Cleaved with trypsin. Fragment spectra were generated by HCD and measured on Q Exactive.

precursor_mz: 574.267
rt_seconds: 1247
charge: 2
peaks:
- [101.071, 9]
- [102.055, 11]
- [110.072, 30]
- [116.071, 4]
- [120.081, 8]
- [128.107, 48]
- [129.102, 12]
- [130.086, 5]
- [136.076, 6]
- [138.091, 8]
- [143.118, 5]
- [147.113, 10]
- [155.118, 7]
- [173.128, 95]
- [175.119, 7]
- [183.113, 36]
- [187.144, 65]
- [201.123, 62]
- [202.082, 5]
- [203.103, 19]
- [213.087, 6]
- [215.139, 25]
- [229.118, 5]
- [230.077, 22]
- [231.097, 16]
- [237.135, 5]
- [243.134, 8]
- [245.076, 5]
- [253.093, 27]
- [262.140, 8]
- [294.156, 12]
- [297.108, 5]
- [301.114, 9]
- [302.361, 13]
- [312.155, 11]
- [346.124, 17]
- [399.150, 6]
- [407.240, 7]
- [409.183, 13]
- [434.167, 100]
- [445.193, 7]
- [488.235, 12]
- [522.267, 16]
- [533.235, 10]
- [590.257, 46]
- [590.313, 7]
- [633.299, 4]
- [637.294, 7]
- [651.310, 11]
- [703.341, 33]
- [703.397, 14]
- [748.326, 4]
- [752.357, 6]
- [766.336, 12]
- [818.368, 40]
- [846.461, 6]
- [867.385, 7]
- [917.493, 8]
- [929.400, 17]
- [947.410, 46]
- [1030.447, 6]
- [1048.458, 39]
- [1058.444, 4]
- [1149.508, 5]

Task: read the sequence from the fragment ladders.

The neutral mass is 1146.519 Da for the 2+ precursor at m/z 574.267.

Reading from the C-terminal end, the y series starts at water plus a proton (19.018):
y2 297.108: +278.090 = a mass that would fit D + Y, or F + M, or M + M(+15.99)
y3 434.167: +137.059 = H
y4 533.235: +99.068 = V
y5 590.257: +57.022 = G
y6 703.341: +113.084 = L/I
y7 818.368: +115.027 = D
y8 947.410: +129.042 = E
y9 1048.458: +101.048 = T
Going from the last y ion to the whole peptide (MH+): 99.07 = V

Reading from the N-terminal end, the b series starts at a proton (1.007):
b2 201.123: +200.116 = a mass that would fit L/I + S, or T + V
b4 445.193: +244.070 = a mass that would fit D + E, or M(+15.99) + P

What the steps support is VTEDLGVH<278.090>; they leave the rest open. L = Leu or Ile.

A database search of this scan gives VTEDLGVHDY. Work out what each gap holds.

- DY: calculated 278.090, observed 278.090
The whole peptide comes to 1146.519 Da, against 1146.519 measured.

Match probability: 0.99
Annotation: [(102.06, "imm(E)"), (110.07, "imm(H)"), (136.08, "imm(Y)"), (173.13, "a2"), (183.11, "b2-18"), (201.12, "b2"), (203.10, "internal TE-28"), (213.09, "internal TE-18"), (229.12, "internal DL"), (231.10, "internal TE"), (237.14, "internal VH"), (245.08, "internal ED"), (253.09, "internal HD"), (294.16, "internal GVH"), (297.11, "y2"), (312.16, "b3-18"), (346.12, "internal TED"), (407.24, "internal LGVH"), (409.18, "internal GVHD"), (434.17, "y3"), (445.19, "b4"), (533.24, "y4"), (590.26, "y5"), (703.34, "y6"), (818.37, "y7"), (929.40, "y8-18"), (947.41, "y8"), (1030.45, "y9-18"), (1048.46, "y9")]